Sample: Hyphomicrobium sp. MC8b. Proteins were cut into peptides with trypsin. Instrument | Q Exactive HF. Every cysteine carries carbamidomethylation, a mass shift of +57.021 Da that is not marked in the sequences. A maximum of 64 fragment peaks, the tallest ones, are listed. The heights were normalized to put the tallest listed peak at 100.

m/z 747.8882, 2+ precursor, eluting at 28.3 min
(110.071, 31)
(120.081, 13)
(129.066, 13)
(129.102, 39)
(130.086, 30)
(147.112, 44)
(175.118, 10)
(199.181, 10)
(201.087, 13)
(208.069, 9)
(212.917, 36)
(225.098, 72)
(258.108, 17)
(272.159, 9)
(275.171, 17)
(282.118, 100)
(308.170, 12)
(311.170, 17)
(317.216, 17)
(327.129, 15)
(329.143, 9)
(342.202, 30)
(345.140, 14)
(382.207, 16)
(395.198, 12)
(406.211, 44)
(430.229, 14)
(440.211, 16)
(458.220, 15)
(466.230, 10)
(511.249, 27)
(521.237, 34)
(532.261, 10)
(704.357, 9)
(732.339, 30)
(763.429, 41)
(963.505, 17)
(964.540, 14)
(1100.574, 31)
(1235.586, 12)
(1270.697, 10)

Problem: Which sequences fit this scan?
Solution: SHGIHAEPTTFGLK - high

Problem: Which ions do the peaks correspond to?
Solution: 110.07 (H immonium), 120.08 (F immonium), 129.10 (y1-H2O+), 130.09 (y1-NH3+), 147.11 (y1+), 201.09 (int AE), 225.10 (b2+), 282.12 (b3+), 308.17 (int HGI), 317.22 (y3+), 395.20 (b4+), 532.26 (b5+), 732.34 (b7+), 763.43 (y7+), 963.51 (y9+), 1100.57 (y10+), 1235.59 (b12+), 1270.70 (y12+)

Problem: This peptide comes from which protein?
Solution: Adenylosuccinate lyase (HYPDE_33463, N0BE12, Hyphomicrobium denitrificans), residues 143 to 156.

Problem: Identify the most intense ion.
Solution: m/z 282.118 is due to b3+, that is, the first 3 residues (SHG), charge 1+.